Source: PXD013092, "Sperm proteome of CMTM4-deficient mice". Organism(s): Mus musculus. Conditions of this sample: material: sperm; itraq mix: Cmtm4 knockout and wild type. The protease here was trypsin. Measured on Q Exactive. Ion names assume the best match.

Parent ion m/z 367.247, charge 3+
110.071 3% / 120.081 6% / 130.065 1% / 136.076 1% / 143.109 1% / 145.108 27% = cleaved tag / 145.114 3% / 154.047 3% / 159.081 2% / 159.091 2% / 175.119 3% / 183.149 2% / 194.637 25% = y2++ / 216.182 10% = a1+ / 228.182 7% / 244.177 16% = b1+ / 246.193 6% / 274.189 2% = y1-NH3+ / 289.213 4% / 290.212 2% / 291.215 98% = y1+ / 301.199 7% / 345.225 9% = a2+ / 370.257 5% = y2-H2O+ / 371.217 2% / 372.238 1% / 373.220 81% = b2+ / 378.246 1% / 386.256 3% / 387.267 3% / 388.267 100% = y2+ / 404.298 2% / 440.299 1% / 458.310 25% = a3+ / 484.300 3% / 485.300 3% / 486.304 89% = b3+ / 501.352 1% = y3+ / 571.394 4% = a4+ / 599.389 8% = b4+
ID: (itraq4)-VELLLPK(itraq4)
Certainty: 95%
PTMs: an iTRAQ 4-plex tag on the N-terminus and an iTRAQ 4-plex tag on K7
Calculated monoisotopic mass: 1098.7256 Da
Matched intensity: 87%
Observed mass: 1098.719 Da
Order not fixed by the main ion series: none